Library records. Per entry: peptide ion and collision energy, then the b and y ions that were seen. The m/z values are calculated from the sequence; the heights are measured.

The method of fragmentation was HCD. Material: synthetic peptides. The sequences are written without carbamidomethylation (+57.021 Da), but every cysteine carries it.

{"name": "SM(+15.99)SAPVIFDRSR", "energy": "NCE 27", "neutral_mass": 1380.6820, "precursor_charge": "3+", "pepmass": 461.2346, "ions": [[209.630, 2, "y3 2+"], [235.075, 8, "b2"], [322.107, 2, "b3"], [397.219, 1, "y6 2+"], [418.252, 4, "y3"], [446.754, 2, "y7 2+"], [495.280, 37, "y8 2+"], [530.799, 14, "y9 2+"], [574.315, 100, "y10 2+"], [647.832, 2, "y11 2+"]]}

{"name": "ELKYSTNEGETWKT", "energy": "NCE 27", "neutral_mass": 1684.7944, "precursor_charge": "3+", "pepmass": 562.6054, "ions": [[120.066, 53, "y1"], [243.134, 11, "b2"], [248.160, 95, "y2"], [268.147, 26, "y4 2+"], [332.669, 1, "y5 2+"], [361.179, 3, "y6 2+"], [361.690, 2, "b6 2+"], [371.229, 4, "b3"], [418.711, 2, "b7 2+"], [425.701, 3, "y7 2+"], [434.240, 43, "y3"], [482.722, 5, "y8 2+"], [483.232, 6, "b8 2+"], [511.743, 2, "b9 2+"], [533.246, 8, "y9 2+"], [534.292, 5, "b4"], [535.287, 85, "y4"], [576.264, 3, "b10 2+"], [621.324, 6, "b5"], [664.330, 27, "y5"], [721.352, 100, "y6"], [722.341, 54, "y12 2+"], [778.883, 2, "y13 2+"], [836.415, 8, "b7"], [850.394, 28, "y7"], [964.437, 9, "y8"], [965.457, 6, "b8"], [1022.479, 2, "b9"], [1151.521, 2, "b10"], [1152.517, 2, "y10"], [1252.569, 2, "b11"]]}

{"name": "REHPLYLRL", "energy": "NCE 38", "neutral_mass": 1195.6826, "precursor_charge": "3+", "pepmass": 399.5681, "ions": [[212.109, 11, "b3 2+"], [260.635, 4, "b4 2+"], [286.151, 50, "b2"], [288.203, 16, "y2"], [401.287, 13, "y3"], [423.210, 94, "b3"], [520.263, 1, "b4"], [564.350, 100, "y4"], [633.347, 2, "b5"], [677.434, 46, "y5"], [774.487, 11, "y6"]]}

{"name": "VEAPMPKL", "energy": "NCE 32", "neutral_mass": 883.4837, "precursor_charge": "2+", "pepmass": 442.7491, "ions": [[132.102, 5, "y1"], [229.118, 67, "b2"], [260.197, 14, "y2"], [293.175, 16, "y5 2+"], [300.155, 6, "b3"], [328.694, 1, "y6 2+"], [357.250, 100, "y3"], [488.290, 14, "y4"], [585.343, 25, "y5"], [656.380, 27, "y6"], [785.423, 11, "y7"]]}

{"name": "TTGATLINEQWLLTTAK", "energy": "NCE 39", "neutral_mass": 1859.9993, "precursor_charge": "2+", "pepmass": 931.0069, "ions": [[147.113, 36, "y1"], [203.103, 50, "b2"], [218.150, 51, "y2"], [260.124, 45, "b3"], [319.198, 61, "y3"], [331.161, 41, "b4"], [420.245, 100, "y4"], [432.209, 15, "b5"], [533.329, 64, "y5"], [545.293, 11, "b6"], [646.413, 35, "y6"], [832.493, 19, "y7"], [880.483, 2, "y16 2+"], [901.463, 1, "b9"], [960.551, 8, "y8"], [1089.594, 6, "y9"], [1203.637, 14, "y10"], [1215.600, 2, "b11"], [1316.721, 9, "y11"], [1429.805, 2, "y12"], [1530.853, 1, "y13"]]}